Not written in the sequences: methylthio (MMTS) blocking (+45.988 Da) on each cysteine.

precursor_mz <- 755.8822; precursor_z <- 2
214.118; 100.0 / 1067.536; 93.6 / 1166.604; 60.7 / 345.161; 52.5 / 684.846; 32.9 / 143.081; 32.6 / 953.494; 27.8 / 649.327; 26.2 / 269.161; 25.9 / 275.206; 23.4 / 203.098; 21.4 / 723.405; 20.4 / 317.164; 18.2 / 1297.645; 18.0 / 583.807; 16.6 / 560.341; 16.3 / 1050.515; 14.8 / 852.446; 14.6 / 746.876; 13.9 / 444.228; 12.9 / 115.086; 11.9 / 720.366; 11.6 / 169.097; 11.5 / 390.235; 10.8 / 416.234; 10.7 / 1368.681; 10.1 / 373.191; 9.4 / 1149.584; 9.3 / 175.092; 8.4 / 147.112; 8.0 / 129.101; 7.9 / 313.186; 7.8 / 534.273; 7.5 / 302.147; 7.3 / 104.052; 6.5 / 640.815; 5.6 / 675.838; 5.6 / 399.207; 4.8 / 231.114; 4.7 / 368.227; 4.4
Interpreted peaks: {"y1 +K": 147.112, "y2 +K": 275.206, "y3 +D": 390.235, "y5 +GL": 560.341, "y6 +Y": 723.405, "y7 +E": 852.446, "y8 +T": 953.494, "y9 +N": 1067.536, "y9(2+)": 534.273, "y10 +V": 1166.604, "y10(2+)": 583.807, "y11 +M": 1297.645, "y11(2+)": 649.327, "y12 +A": 1368.681, "y12(2+)": 684.846, "y13(2+) +A": 720.366, "b2 +AA": 143.081, "b3 +A": 214.118, "b4 +M": 345.161, "b5 +V": 444.228, "y1-H2O": 129.101, "y9-NH3": 1050.515, "y10-NH3": 1149.584, "y11-NH3(2+)": 640.815, "y12-H2O(2+)": 675.838, "a2": 115.086, "a4": 317.164, "a5": 416.234, "precursor-H2O(2+)": 746.876, "int MV": 231.114, "int AAMV": 373.191, "imm M": 104.052}
Top candidate: AAAMVNTEYGLDKK
Reliability: very strong
Calculated mass: 1509.7497 Da
Share of listed intensity explained: 89%
Precursor neutral mass: 1509.750 Da
Order not shown by the fragments: G10-L11

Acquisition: Organism(s): Heligmosomoides polygyrus bakeri. The sample: material: excretory-secretory products; time: L4 stage (6 days post infection). The proteins underwent trypsin digestion. Spectrometer: LTQ Orbitrap Elite.